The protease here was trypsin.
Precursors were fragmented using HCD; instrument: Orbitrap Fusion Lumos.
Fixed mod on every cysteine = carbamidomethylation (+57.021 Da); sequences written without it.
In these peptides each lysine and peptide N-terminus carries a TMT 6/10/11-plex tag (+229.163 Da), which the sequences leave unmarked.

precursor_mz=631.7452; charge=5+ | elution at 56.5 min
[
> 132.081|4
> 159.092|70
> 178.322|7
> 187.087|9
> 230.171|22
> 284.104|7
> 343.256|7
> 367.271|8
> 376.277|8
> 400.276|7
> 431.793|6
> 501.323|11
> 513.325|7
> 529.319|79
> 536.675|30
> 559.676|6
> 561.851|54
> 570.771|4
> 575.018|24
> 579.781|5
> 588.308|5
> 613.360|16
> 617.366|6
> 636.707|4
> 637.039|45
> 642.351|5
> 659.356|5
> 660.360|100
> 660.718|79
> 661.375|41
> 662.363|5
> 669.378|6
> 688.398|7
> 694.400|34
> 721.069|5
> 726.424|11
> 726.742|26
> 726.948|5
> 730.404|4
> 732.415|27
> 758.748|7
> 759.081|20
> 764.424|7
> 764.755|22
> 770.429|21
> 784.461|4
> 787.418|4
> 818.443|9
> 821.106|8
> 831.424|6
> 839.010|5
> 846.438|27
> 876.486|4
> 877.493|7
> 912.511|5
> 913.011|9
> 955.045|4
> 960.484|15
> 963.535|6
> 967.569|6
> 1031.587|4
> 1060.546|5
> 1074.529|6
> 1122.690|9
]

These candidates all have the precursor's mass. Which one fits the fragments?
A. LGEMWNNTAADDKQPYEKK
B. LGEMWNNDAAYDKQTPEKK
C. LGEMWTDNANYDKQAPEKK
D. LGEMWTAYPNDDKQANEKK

Select A (LGEMWNNTAADDKQPYEKK). Matched b and y ion counts: 21 for A, 13 for B, 10 for C and 9 for D.

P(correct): 99%
Fragment ions:
- immonium W, 159.092
- cleaved tag, 230.171
- b1, 343.256
- y2++, 367.271
- y1, 376.277
- b2, 400.276
- y3++, 431.793
- a3, 501.323
- y4++, 513.325
- b3, 529.319
- y7+++, 536.675
- y5++, 561.851
- y8+++, 575.018
- y9+++, 613.360
- y6-NH3++, 617.366
- y10+++, 637.039
- b4-H2O, 642.351
- internal-ADDK, 659.356
- b4, 660.360
- y11+++, 660.718
- y12+++, 694.400
- y13+++, 732.415
- y14+++, 770.429
- a5, 818.443
- b5, 846.438
- b6, 960.484
- b7, 1074.529
- y5, 1122.690